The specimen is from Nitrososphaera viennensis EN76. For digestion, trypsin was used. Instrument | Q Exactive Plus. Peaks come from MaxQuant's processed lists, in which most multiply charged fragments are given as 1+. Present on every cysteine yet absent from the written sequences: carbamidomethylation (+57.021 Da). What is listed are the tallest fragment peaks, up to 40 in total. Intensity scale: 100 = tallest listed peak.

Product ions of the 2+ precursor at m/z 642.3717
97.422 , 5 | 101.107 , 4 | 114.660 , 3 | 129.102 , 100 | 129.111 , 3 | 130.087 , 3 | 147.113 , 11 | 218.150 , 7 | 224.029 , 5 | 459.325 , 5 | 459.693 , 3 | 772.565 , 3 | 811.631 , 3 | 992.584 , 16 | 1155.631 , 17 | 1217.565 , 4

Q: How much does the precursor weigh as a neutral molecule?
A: 1282.729 Da, where the mass equals 2 times (m/z − 1.00728).

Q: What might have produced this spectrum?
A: KYSAFIDKLAK
Match probability: 0.99
Alternative assignments: nothing close

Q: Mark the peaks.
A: 101.11 [a(1)] | 129.10 [y(1)-H2O] | 130.09 [y(1)-NH3] | 147.11 [y(1)] | 218.15 [y(2)] | 459.33 [y(4)] | 992.58 [y(9)] | 1155.63 [y(10)]

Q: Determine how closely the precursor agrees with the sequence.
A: The calculated m/z equals 642.3715; accordingly, the error equals +0.3 ppm.